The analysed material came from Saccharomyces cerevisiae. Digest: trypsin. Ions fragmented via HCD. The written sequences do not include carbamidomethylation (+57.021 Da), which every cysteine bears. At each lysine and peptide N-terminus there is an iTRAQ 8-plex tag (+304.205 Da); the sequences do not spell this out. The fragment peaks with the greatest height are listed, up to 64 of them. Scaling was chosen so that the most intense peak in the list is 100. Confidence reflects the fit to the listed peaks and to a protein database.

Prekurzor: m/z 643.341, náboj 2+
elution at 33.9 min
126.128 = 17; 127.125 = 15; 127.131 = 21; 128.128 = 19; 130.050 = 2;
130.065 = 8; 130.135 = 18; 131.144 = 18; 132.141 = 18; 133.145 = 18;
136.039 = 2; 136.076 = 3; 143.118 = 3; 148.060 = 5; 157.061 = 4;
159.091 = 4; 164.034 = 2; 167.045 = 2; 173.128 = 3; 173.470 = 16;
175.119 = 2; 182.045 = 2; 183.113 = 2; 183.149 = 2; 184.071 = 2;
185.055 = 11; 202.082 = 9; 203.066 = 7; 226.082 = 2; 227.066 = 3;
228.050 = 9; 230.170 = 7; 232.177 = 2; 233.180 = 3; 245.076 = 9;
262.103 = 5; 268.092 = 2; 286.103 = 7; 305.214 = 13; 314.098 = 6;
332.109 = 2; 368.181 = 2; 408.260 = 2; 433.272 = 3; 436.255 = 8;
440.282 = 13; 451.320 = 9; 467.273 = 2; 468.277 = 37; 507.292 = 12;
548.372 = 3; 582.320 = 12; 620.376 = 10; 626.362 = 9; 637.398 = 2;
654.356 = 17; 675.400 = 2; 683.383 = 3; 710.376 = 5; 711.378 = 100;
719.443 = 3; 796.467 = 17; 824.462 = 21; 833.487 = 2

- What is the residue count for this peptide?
  Residue count: 8.

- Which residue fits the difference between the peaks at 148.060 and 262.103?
  Observed 114.043, residue mass 114.043, matched to asparagine (N).

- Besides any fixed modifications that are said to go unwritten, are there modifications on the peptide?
  The answer is no.

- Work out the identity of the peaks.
  148.060 y1, 262.103 y2, 468.277 b1, 654.356 b2, 711.378 b3, 824.462 b4, 130.050 y1-H2O, 245.076 y2-NH3, 332.109 y3-NH3, 440.282 a1, 626.362 a2, 683.383 a3, 796.467 a4, 136.076 imm Y, 159.091 imm W, 305.214 cleaved tag

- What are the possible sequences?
  YWGILSNE, almost certain

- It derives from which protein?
  Probable family 17 glucosidase SCW4 (SCW4, P53334), residues 379 to 386.

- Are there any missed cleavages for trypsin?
  None.

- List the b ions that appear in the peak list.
  b1, b2, b3 and b4.